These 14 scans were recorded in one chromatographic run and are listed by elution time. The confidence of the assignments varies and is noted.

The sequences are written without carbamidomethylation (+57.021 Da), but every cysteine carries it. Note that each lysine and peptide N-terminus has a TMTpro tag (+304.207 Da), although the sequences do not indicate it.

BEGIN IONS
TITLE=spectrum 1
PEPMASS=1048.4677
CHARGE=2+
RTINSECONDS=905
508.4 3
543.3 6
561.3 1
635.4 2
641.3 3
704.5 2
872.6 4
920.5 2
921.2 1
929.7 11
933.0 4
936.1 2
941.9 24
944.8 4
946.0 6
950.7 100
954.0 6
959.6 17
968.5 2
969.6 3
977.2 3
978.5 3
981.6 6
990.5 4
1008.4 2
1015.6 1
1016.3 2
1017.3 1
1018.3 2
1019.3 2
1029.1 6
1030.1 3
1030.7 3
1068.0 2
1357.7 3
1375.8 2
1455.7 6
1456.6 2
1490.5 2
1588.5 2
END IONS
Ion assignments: 641.3 -> y5, 704.5 -> b3, 968.5 -> b5, 1455.7 -> b9, 543.3 -> y5-H3PO4, 1030.7 -> y9-H3PO4, 950.7 -> b5-H2O, 1357.7 -> b9-H3PO4, 1456.6 -> b9 iso1
Peptide call: GWRPS(ph)SREDS(ph)VEAR (confidence 45%) / GWRPSS(ph)REDS(ph)VEAR (confidence 10%)
These differ only in where the modification sits.
Precursor neutral mass: 2094.921 Da

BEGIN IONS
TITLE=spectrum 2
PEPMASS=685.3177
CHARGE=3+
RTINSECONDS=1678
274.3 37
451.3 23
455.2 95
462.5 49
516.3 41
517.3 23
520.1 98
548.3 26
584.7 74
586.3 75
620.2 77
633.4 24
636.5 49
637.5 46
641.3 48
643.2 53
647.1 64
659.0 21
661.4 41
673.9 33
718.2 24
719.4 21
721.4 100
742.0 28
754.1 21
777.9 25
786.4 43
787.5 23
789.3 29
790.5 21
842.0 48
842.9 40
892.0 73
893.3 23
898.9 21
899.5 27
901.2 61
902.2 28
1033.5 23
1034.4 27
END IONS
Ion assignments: 274.3 -> y2, 516.3 -> y4, 718.2 -> y6, 789.3 -> y7, 1033.5 -> y9, 586.3 -> y10²⁺, 633.4 -> b8²⁺, 786.4 -> b5-H3PO4, 462.5 -> b6-H3PO4²⁺, 520.1 -> b7-H3PO4²⁺, 584.7 -> b8-H3PO4²⁺, 842.0 -> b13-H3PO4²⁺, 787.5 -> b5-H3PO4 iso1
Peptide call: S(ph)PSVEHDEASDLEVR (confidence 70%) / SPS(ph)VEHDEASDLEVR (confidence 30%)
These differ only in where the modification sits.
Organism: Mus musculus
Precursor neutral mass: 2052.931 Da

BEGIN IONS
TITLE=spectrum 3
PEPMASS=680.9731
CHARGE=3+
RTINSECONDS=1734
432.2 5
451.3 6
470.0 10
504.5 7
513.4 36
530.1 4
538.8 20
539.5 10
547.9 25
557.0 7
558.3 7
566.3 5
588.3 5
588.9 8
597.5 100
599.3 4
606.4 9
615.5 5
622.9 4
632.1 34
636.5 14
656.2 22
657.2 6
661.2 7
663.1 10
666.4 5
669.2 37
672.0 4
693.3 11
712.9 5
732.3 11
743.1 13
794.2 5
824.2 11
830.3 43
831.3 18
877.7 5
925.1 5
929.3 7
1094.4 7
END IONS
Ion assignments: 432.2 -> y4, 599.3 -> y5, 656.2 -> y6, 743.1 -> y7, 830.3 -> y8, 929.3 -> y9, 693.3 -> b3, 824.2 -> b4, 513.4 -> b6²⁺, 606.4 -> b8²⁺, 558.3 -> y6-H3PO4, 732.3 -> y8-H3PO4, 1094.4 -> b7-H2O, 597.5 -> b8-H2O²⁺, 712.9 -> b11-H2O²⁺, 657.2 -> y6 iso1
Peptide call: EQMMNSSVSSGS(ph)GSLR (confidence 55%) / EQMMNSSVSSGSGS(ph)LR (confidence 35%)
These differ only in where the modification sits.
Organism: Mus musculus
Precursor neutral mass: 2039.897 Da

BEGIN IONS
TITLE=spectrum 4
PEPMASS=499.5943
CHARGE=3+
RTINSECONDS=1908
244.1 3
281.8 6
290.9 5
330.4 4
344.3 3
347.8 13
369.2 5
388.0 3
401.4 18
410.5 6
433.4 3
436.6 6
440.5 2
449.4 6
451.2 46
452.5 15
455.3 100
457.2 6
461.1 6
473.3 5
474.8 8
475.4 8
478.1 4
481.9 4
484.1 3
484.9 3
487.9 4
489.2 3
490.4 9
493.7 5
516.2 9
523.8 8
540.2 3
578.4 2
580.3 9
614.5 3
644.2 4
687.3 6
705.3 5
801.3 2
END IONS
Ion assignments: 451.2 -> y1, 452.5 -> b1, 580.3 -> b2, 410.5 -> y5-H3PO4²⁺, 474.8 -> b6-H3PO4²⁺ or y6-H3PO4²⁺, 523.8 -> b6²⁺ or y6²⁺
Peptide call: M(ox)QDT(ph)GLK (confidence 65%) / MSS(ph)LNEK (confidence 15%)
More than one peptide fits the precursor and some of the fragments.
Precursor neutral mass: 1495.761 Da

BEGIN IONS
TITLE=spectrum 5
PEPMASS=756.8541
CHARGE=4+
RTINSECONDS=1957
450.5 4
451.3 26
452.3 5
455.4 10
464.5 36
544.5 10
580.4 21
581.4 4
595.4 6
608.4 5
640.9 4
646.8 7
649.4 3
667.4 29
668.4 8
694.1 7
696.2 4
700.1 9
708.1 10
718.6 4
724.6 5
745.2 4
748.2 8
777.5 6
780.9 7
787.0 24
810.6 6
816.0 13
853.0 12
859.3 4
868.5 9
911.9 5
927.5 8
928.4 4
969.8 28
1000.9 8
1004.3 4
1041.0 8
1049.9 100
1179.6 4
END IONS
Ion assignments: 451.3 -> y1, 580.4 -> y2, 667.4 -> y3, 927.5 -> y5, 464.5 -> y5²⁺, 544.5 -> y6²⁺, 595.4 -> b5²⁺, 868.5 -> b10²⁺, 911.9 -> b11²⁺, 969.8 -> b12²⁺, 1049.9 -> b13²⁺, 1179.6 -> b15²⁺, 649.4 -> y3-H2O, 777.5 -> b2-NH3, 1000.9 -> b13-H3PO4²⁺, 452.3 -> y1 iso1, 581.4 -> y2 iso1, 668.4 -> y3 iso1, 928.4 -> y5 iso1
Peptide call: KGS(ph)LDSDNDDSDCPYSEK (confidence 50%) / KGSLDS(ph)DNDDSDCPYSEK (confidence 40%) / KGSLDSDNDDS(ph)DCPYSEK (confidence 10%)
These differ only in where the modification sits.
Organism: Mus musculus
Precursor neutral mass: 3023.387 Da

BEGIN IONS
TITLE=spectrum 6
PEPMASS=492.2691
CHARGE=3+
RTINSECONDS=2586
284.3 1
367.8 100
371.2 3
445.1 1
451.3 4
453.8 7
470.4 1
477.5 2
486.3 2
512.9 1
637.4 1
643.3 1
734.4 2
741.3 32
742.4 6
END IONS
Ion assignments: 451.3 -> y1, 734.4 -> y3, 367.8 -> y3²⁺, 741.3 -> b4, 643.3 -> b4-H3PO4, 742.4 -> b4 iso1
Peptide call: TS(ph)PAPWK (confidence 90%) / T(ph)SPAPWK (confidence 5%)
These differ only in where the modification sits.
Chemical formula: C53[13C]14H106N11[15N]4O19P
Calculated monoisotopic mass: 1473.7878 Da
Organism: Mus musculus
Precursor neutral mass: 1473.785 Da

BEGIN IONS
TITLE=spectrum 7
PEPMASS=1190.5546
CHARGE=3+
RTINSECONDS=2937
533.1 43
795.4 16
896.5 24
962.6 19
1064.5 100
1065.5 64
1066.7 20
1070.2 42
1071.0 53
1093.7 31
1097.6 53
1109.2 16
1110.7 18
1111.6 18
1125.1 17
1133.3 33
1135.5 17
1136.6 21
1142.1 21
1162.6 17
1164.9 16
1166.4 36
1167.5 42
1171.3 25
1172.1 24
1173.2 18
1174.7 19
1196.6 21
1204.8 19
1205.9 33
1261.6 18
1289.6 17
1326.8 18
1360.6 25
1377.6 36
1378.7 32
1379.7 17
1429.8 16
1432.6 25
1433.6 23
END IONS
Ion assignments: 795.4 -> y4, 896.5 -> y5, 1064.5 -> y7, 533.1 -> y7²⁺, 1135.5 -> y8, 1377.6 -> b11, 1070.2 -> b18²⁺, 1432.6 -> y11-H3PO4, 1261.6 -> b10-NH3, 1204.8 -> b21-H3PO4²⁺, 1360.6 -> b11-NH3 or y22-H2O²⁺, 1065.5 -> y7 iso1, 1378.7 -> b11 iso1
Peptide call: ATNLAGETESVSDCADNVS(ph)EAPATSEQK (confidence 65%) / ATNLAGETESVS(ph)DCADNVSEAPATSEQK (confidence 10%) / ATNLAGETES(ph)VSDCADNVSEAPATSEQK (confidence 5%)
These differ only in where the modification sits.
Precursor neutral mass: 3568.642 Da

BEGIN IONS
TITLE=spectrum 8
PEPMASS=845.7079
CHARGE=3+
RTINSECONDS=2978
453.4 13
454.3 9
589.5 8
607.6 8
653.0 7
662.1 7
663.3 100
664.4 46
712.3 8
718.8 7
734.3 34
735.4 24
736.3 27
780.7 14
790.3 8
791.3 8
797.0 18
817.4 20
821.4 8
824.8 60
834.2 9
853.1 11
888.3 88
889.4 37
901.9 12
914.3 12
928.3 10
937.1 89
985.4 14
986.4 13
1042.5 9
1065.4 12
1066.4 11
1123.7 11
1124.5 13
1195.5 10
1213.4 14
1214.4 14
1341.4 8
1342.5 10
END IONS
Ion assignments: 663.3 -> y5, 734.3 -> y6, 1065.4 -> y9, 718.8 -> y12²⁺, 824.8 -> y14²⁺, 817.4 -> b4, 888.3 -> b5, 985.4 -> b6, 1213.4 -> b8, 937.1 -> b14²⁺, 1123.7 -> b17²⁺, 589.5 -> y10-NH3²⁺, 653.0 -> y11-H2O²⁺, 790.3 -> b5-H3PO4, 1195.5 -> b8-H2O, 664.4 -> y5 iso1, 889.4 -> b5 iso1, 1214.4 -> b8 iso1
Peptide call: ST(ph)DEAPDLQEESDAPLYDR (confidence 60%) / S(ph)TDEAPDLQEESDAPLYDR (confidence 40%)
These differ only in where the modification sits.
Organism: Mus musculus
Precursor neutral mass: 2534.102 Da

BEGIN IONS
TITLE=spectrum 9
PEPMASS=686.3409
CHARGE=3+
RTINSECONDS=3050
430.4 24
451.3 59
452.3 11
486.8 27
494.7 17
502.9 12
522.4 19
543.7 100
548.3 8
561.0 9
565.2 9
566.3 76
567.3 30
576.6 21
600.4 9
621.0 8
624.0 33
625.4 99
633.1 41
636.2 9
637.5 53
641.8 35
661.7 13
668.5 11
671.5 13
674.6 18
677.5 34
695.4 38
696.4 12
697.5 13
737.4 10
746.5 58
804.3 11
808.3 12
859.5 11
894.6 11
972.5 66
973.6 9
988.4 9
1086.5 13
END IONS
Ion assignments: 451.3 -> y1, 566.3 -> y2, 695.4 -> y3, 808.3 -> y4, 561.0 -> b7²⁺, 625.4 -> b8²⁺, 746.5 -> b10²⁺, 804.3 -> b11²⁺, 548.3 -> y2-H2O, 576.6 -> b8-H3PO4²⁺, 633.1 -> b9-H3PO4²⁺, 697.5 -> b10-H3PO4²⁺, 737.4 -> b10-H2O²⁺, 452.3 -> y1 iso1, 567.3 -> y2 iso1, 696.4 -> y3 iso1
Peptide call: NASTS(ph)FQELEDK (confidence 45%) / NAS(ph)TSFQELEDK (confidence 35%) / NAST(ph)SFQELEDK (confidence 20%)
These differ only in where the modification sits.
Organism: Mus musculus
Precursor neutral mass: 2056.001 Da

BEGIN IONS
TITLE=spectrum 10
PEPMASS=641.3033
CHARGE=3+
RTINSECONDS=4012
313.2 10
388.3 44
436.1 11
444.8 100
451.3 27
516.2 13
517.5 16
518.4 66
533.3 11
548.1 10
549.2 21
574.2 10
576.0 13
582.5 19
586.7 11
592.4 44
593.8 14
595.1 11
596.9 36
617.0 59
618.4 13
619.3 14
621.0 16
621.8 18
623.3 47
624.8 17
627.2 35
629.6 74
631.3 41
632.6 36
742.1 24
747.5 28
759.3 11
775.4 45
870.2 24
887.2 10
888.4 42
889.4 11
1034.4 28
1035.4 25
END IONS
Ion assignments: 516.2 -> y4, 631.3 -> y5, 759.3 -> y6, 887.2 -> y7, 1034.4 -> y8, 517.5 -> y8²⁺, 574.2 -> y9²⁺, 775.4 -> b4, 888.4 -> b5, 518.4 -> b6²⁺, 582.5 -> b7²⁺, 747.5 -> b10²⁺, 619.3 -> a3, 533.3 -> b2 or y5-H3PO4, 889.4 -> b5 iso1
Peptide call: DLNQLFQQDSSS(ph)R (confidence 50%) / DLNQLFQQDSS(ph)SR (confidence 30%) / DLNQLFQQDS(ph)SSR (confidence 15%)
These differ only in where the modification sits.
Organism: Mus musculus
Precursor neutral mass: 1920.888 Da

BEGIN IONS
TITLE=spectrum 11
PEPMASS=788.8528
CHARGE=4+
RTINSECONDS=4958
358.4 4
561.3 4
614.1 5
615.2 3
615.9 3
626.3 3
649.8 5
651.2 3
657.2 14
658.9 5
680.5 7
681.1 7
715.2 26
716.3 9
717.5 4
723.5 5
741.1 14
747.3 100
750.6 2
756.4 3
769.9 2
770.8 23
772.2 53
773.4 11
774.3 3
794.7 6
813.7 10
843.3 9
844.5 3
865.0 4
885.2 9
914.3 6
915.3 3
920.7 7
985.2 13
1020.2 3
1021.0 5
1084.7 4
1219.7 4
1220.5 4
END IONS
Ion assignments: 715.2 -> y6, 772.2 -> y7, 843.3 -> y8, 914.3 -> y9, 657.2 -> y13²⁺, 885.2 -> b11²⁺, 985.2 -> b13²⁺ or y10, 716.3 -> y6 iso1, 773.4 -> y7 iso1, 844.5 -> y8 iso1, 915.3 -> y9 iso1
Peptide call: RFSFCFS(ph)PEPEAEAQAAAGPGPCER (confidence 65%) / RFS(ph)FCFSPEPEAEAQAAAGPGPCER (confidence 25%)
These differ only in where the modification sits.
Organism: Mus musculus
Precursor neutral mass: 3151.382 Da

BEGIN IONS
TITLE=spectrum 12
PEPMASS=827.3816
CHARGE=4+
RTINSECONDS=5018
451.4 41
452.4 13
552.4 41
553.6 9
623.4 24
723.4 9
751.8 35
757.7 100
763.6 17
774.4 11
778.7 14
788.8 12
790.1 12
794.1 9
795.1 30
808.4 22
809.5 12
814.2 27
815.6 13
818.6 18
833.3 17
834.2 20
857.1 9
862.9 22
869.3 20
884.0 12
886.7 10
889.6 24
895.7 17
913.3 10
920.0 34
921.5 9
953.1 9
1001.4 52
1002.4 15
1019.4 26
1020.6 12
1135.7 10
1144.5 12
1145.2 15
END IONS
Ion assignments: 451.4 -> y1, 552.4 -> y2, 623.4 -> y3, 808.4 -> y5, 1020.6 -> y7, 857.1 -> y13²⁺, 1019.4 -> b6, 723.4 -> b4-H3PO4, 921.5 -> b6-H3PO4, 1001.4 -> b6-H2O, 788.8 -> b12-H2O²⁺, 452.4 -> y1 iso1, 553.6 -> y2 iso1, 809.5 -> y5 iso1, 1002.4 -> b6-H2O iso1
Peptide call: M(ox)SDS(ph)PTPCSGSSFEDTEALVNAATK (confidence 55%) / M(ox)S(ph)DSPTPCSGSSFEDTEALVNAATK (confidence 15%) / M(ox)SDSPT(ph)PCSGSSFEDTEALVNAATK (confidence 10%)
These differ only in where the modification sits.
Precursor neutral mass: 3305.497 Da

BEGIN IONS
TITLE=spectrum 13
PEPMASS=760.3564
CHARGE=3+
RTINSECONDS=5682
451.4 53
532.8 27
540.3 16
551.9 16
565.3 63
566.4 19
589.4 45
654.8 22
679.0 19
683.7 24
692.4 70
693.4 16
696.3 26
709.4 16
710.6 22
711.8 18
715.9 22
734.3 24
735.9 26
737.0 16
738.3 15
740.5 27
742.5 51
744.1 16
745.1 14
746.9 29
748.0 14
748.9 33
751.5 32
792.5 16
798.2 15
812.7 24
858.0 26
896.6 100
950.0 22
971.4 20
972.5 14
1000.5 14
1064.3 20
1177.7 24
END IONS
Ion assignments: 451.4 -> y1, 565.3 -> y2, 696.3 -> y3, 971.4 -> y5, 551.9 -> y6²⁺, 692.4 -> y9²⁺, 896.6 -> b5, 1064.3 -> b7, 532.8 -> b7²⁺, 1177.7 -> b8, 589.4 -> b8²⁺, 654.8 -> b9²⁺, 792.5 -> b11²⁺, 858.0 -> b12²⁺, 540.3 -> b8-H3PO4²⁺, 566.4 -> y2 iso1, 972.5 -> y5 iso1
Peptide call: FS(ph)GGYPALMDCMNK (confidence 80%) / FSGGY(ph)PALMDCMNK (confidence 20%)
These differ only in where the modification sits.
Organism: Mus musculus
Precursor neutral mass: 2278.047 Da

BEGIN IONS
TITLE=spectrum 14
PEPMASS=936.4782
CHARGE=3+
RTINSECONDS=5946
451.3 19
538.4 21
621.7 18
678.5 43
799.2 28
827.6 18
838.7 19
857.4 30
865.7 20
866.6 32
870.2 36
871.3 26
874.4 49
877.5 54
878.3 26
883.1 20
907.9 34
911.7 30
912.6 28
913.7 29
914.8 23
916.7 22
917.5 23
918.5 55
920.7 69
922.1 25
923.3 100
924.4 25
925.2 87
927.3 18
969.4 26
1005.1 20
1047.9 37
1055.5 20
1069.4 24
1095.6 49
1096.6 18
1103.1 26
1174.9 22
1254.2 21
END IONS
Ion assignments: 451.3 -> y1, 538.4 -> y2, 799.2 -> y4, 870.2 -> y5, 857.4 -> y13²⁺, 1095.6 -> b8, 877.5 -> b14²⁺, 969.4 -> b16²⁺, 1005.1 -> b17²⁺, 1055.5 -> b18²⁺, 920.7 -> y14²⁺ or b16-H3PO4²⁺, 871.3 -> y5 iso1, 1096.6 -> b8 iso1
Peptide call: TSGSQDSQPS(ph)PLALLAATCSK (confidence 80%)
Precursor neutral mass: 2806.413 Da

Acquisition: Taxonomy: Mus musculus. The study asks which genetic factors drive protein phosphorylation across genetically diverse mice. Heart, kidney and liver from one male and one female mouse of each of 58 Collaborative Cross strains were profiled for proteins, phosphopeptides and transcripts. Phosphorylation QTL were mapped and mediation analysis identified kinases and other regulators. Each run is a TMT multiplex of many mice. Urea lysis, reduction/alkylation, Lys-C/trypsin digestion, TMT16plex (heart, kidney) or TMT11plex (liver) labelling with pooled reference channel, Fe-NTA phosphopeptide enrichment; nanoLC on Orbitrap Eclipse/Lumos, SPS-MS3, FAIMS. The sample: strain: Collaborative Cross strains (mixed in multiplex); material: kidney; treatment: fasted 6 hours; extract: Fe-NTA phosphopeptide enrichment; multiplexed samples: male and female mice of 58 Collaborative Cross strains plus pooled reference. The protease here was trypsin. Precursors were fragmented using CID. Fragment masses are of low resolution, good to about 0.5 m/z.